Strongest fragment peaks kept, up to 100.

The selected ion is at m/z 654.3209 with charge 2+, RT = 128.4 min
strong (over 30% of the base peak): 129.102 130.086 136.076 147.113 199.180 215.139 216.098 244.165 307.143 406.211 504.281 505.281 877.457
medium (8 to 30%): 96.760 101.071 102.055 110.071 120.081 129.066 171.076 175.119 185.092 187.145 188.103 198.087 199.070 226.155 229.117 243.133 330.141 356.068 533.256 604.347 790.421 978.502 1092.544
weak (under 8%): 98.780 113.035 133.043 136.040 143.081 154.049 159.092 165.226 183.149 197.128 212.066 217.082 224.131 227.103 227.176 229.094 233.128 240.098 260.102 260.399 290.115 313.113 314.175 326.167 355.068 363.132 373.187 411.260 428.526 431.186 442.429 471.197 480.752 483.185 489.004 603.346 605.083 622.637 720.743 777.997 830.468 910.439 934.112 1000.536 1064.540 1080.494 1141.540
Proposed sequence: TNNTSWVVVC(+57.02)K (prob. 90%)
Mods: carbamidomethylation on C10
Precursor mass error: -5.1 ppm
Explained intensity: 50%
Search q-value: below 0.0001
Protein: ENTH domain-containing protein (TRIADDRAFT_25611, B3RYD3)
Residues: 64-74
Observed mass: 1306.627 Da
Fragment assignments: [(216.098, "b2"), (307.143, "y2"), (129.102, "y1-18"), (505.281, "y4"), (406.211, "y3"), (147.113, "y1"), (877.457, "y7"), (130.086, "y1-17"), (199.070, "b2-17"), (604.347, "y5"), (790.421, "y6"), (188.103, "a2"), (978.502, "y8"), (1092.544, "y9"), (198.087, "b2-18"), (330.141, "b3"), (313.113, "b3-17"), (290.115, "y2-17"), (229.094, "int. NN"), (431.186, "b4"), (373.187, "int. SWV"), (159.092, "imm(W)"), (480.752, "y8-18^2"), (133.043, "imm(C(cam))")]

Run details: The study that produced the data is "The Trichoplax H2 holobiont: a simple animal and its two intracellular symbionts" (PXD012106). Origin (species): Trichoplax sp. H2. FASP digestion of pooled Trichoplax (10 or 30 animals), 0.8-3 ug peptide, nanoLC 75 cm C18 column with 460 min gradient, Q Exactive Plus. Recorded for this sample: material: whole animals. Digestion of the proteins employed trypsin. Fragmentation | HCD.